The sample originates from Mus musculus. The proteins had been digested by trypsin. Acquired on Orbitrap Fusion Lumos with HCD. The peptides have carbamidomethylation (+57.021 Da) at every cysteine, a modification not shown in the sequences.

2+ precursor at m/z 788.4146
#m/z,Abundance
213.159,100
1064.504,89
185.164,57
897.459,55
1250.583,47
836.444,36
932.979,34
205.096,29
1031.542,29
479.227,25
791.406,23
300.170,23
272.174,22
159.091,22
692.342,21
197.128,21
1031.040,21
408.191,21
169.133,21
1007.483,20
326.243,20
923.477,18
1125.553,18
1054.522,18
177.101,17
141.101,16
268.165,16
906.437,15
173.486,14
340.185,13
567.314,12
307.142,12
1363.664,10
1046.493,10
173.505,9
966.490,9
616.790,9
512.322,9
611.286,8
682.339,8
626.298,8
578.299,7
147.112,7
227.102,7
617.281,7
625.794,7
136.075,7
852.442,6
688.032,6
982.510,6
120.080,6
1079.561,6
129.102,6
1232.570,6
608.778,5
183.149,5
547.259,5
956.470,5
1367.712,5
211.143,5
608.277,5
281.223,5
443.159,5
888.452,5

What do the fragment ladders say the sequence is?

The precursor appears at m/z 788.4146 with charge 2+; its neutral mass is 1574.815 Da.

y ions read from the C-terminal end; the starting point is water plus a proton (19.018):
y1 147.112: +128.094 = K
y2 307.142: +160.030 = C(+57.02)
y3 408.191: +101.049 = T
y4 479.227: +71.036 = A
y5 578.299: +99.072 = V
y6 692.342: +114.043 = N
y7 791.406: +99.064 = V
y8 906.437: +115.031 = D
y9 1007.483: +101.046 = T
y10 1064.504: +57.021 = G
y11 1250.583: +186.079 = W
y12 1363.664: +113.081 = L/I
The last y ion falls 212.16 short of MH+, which corresponds to a gap that fits L/I + V (order open)

b ladder, starting at 1.007 for a proton, read from the N-terminus:
b2 213.159: +212.152 = a gap that fits L/I + V (order open)
b3 326.243: +113.084 = L/I
b4 512.322: +186.079 = W

Combined: [212.152 Da]LWGTDVNVATCK. These steps give only the mass of each gap. Each L may be isoleucine.

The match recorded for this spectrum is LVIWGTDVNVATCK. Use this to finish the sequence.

LV accounts for the 212.152 gap (calc. 212.152).
Peptide mass: 1574.813 Da (calculated).

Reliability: 0.99
Peak identities: y1-H2O at 129.10 | y1 at 147.11 | imm(W) at 159.09 | a2 at 185.16 | b2 at 213.16 | int IW-CO at 272.17 | int IW at 300.17 | y2 at 307.14 | b3 at 326.24 | y3 at 408.19 | y4 at 479.23 | b4 at 512.32 | y5 at 578.30 | y11-H2O++ at 616.79 | y11-NH3++ at 617.28 | y11++ at 625.79 | y11++ isotope at 626.30 | y12++ at 682.34 | y6 at 692.34 | y7 at 791.41 | y8 at 906.44 | y9 at 1007.48 | y10-H2O at 1046.49 | y10 at 1064.50 | y11-H2O at 1232.57 | y11 at 1250.58 | y12 at 1363.66